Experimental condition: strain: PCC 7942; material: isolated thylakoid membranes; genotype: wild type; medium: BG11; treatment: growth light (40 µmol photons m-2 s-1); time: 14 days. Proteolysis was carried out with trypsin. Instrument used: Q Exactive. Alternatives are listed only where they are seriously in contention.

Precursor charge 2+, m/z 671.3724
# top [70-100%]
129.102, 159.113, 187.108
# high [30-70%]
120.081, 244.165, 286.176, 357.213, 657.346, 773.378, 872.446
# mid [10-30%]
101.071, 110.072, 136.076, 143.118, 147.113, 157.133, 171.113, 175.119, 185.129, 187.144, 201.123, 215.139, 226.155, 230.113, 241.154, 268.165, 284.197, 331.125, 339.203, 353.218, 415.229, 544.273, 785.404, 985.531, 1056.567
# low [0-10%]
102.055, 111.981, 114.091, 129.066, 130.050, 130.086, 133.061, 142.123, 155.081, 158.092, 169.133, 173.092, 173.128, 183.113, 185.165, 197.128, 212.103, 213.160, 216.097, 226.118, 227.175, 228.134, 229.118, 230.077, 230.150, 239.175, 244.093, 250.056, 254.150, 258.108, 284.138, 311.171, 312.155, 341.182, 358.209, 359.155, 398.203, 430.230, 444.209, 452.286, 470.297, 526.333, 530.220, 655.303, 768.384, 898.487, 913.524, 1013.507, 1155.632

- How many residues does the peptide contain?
  Number of residues: 13.

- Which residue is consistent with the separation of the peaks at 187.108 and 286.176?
  The gap comes to 99.068. The residue that fits is valine (V), residue mass 99.068.

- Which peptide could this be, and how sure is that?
  SVVALVTQEGNPK (prob. 0.99)

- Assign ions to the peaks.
  101.071 = Q immonium | 102.055 = E immonium | 129.102 = y1-H2O | 130.086 = y1-NH3 | 143.118 = VA-CO internal | 147.113 = y1 | 157.133 = AL-CO internal | 159.113 = a2 | 171.113 = VA internal | 173.128 = VT-CO internal | 183.113 = VT-H2O internal | 185.129 = AL internal | 185.165 = LV-CO internal | 187.108 = b2 | 201.123 = VT internal | 212.103 = NP internal | 213.160 = LV internal | 226.155 = y2-H2O | 230.113 = TQ internal | 244.165 = y2 | 258.108 = QE internal | 268.165 = b3-H2O | 284.197 = VAL internal | 286.176 = b3 | 339.203 = b4-H2O | 341.182 = y3-NH3 | 357.213 = b4 | 358.209 = y3 | 359.155 = TQE internal | 398.203 = y4-NH3 | 415.229 = y4 | 452.286 = b5-H2O | 470.297 = b5 | 544.273 = y5 | 655.303 = y6-NH3 | 773.378 = y7 | 872.446 = y8 | 985.531 = y9 | 1056.567 = y10 | 1155.632 = y11